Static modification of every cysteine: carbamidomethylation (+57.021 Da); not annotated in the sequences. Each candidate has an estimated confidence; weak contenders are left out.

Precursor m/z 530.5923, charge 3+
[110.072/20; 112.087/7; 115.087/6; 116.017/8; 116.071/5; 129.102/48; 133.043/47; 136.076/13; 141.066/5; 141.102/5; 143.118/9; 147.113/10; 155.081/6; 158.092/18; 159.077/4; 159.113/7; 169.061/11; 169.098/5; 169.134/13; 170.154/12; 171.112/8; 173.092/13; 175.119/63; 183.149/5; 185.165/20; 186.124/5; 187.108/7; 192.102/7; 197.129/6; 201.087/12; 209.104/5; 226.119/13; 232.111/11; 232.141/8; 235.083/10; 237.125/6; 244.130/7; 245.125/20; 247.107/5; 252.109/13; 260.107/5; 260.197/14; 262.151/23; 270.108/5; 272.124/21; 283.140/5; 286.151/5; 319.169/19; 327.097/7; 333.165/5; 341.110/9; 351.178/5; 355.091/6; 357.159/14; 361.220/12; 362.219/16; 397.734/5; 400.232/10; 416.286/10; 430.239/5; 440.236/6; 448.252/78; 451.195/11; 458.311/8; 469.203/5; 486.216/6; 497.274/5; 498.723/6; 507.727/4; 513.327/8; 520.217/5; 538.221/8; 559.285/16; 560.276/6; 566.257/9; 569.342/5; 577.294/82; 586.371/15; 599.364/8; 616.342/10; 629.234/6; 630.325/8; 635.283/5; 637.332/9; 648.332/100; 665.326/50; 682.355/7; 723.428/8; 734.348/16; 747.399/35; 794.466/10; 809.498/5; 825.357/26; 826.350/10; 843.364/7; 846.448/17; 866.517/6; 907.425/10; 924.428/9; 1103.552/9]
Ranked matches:
1) EGGDKPVCVAESVSR (prob. 99%)
PTMs: only the fixed ones
Precursor error: +2.2 ppm
Bonds covered: 9 of 14
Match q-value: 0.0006
Source protein: MaoC family dehydratase (OGH68_07205, A0ABY6I2R5)
Observed mass: 1588.755 Da
Order not shown by the fragments: E1-K5, P6-V7
Ions assigned:
ion	m/z
y6	648.332
y5	577.294
y4	448.252
y1	175.119
b7-18	665.326
Imm-C(cam)	133.043
y7	747.399
b8-18	825.357
y2	262.151
y2-17	245.125
y1-17	158.092
y5-18	559.285
internal PVC	357.159
internal PV-28	169.134
internal AE-28	173.092
internal AE	201.087
y3	361.220
internal VC-28	232.111
b2-18	169.061
y8	907.425
y10	1103.552
b4-18	341.110
b6-18	566.257
internal VA-28	143.118
b9-18	924.428
y6-18	630.325
internal VA	171.112
Imm-R-17	112.087
internal SV-28	159.113
b8	843.364
internal DK	244.130
internal SV	187.108
b10-17^2	498.723
internal PV	197.129
internal VC	260.107
b7-18^2	333.165
y4-18	430.239
b5-18	469.203
internal SV-18	169.098
a2	159.077

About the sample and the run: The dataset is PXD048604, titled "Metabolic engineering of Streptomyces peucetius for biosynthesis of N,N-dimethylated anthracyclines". Sampled organism(s): Streptomyces peucetius subsp. caesius. Proteins were proteolysed with trypsin. Instrument = Q Exactive HF; fragmentation = HCD.